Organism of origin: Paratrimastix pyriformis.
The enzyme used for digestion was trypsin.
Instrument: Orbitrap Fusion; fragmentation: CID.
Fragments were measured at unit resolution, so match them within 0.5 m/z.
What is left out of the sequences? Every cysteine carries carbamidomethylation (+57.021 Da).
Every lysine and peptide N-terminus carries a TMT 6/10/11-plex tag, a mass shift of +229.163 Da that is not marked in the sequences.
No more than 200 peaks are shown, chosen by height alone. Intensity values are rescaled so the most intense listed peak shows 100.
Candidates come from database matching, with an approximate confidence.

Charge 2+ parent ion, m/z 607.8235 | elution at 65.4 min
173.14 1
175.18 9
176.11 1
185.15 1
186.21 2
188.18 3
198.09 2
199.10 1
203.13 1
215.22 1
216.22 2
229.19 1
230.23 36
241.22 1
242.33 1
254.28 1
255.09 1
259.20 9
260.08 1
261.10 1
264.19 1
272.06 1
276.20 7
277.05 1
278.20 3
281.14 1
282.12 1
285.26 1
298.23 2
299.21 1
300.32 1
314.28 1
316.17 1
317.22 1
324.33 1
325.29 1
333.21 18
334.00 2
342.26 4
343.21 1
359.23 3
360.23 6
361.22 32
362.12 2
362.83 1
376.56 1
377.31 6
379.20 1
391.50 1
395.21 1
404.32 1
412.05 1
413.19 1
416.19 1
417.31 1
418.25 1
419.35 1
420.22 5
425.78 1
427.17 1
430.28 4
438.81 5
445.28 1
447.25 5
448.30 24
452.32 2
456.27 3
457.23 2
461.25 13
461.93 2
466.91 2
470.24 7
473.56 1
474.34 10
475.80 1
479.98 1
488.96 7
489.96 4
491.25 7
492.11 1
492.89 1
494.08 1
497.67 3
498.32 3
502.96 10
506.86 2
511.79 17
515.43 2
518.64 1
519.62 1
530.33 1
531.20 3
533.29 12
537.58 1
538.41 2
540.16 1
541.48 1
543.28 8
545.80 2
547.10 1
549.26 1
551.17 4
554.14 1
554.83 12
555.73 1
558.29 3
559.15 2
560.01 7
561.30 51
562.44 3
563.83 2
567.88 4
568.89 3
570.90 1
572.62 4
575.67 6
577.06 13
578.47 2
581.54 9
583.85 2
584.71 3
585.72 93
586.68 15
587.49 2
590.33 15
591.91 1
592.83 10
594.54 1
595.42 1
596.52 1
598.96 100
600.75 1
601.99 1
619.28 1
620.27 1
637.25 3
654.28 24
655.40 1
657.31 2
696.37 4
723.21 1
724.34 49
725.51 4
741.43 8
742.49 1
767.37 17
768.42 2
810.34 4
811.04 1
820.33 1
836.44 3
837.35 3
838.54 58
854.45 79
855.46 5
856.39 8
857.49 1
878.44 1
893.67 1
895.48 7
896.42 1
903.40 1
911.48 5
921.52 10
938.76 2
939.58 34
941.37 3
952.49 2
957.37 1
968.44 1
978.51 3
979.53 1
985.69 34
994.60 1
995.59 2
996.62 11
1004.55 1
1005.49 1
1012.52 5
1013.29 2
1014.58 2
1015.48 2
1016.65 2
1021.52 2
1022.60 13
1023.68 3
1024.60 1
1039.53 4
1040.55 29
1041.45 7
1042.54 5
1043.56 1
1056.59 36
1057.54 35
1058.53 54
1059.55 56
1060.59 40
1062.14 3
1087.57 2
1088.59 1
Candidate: MSIYNTTR [almost certain]
Modified residues: only the fixed ones; Chemical formula: C49[13C]4H88N13[15N]O16S; Bonds covered: 7 of 7; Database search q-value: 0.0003; Taxon: Paratrimastix pyriformis; Neutral mass: 1213.632 Da; Residues whose order the peaks leave open: none
Identified fragments:
598.96,p-H2O++
854.45,y7
838.54,b5
561.30,b3
724.34,b4
939.58,b6
361.22,b1
1040.55,b7
448.30,b2
654.28,y5
333.21,a1
767.37,y6
1022.60,b7-H2O
533.29,a3
474.34,y4-NH3
921.52,b6-H2O
175.18,y1
259.20,y2-NH3
543.28,b3-H2O
491.25,y4
1041.45,b7 isotope
276.20,y2
377.31,y3
360.23,y3-NH3
911.48,a6
1012.52,a7
420.22,a2
855.46,y7 isotope
696.37,a4
430.28,b2-H2O
725.51,b4 isotope
359.23,y3-H2O
836.44,y7-H2O
1023.68,b7-H2O isotope
562.44,b3 isotope
362.12,b1 isotope
768.42,y6 isotope
655.40,y5 isotope
492.11,y4 isotope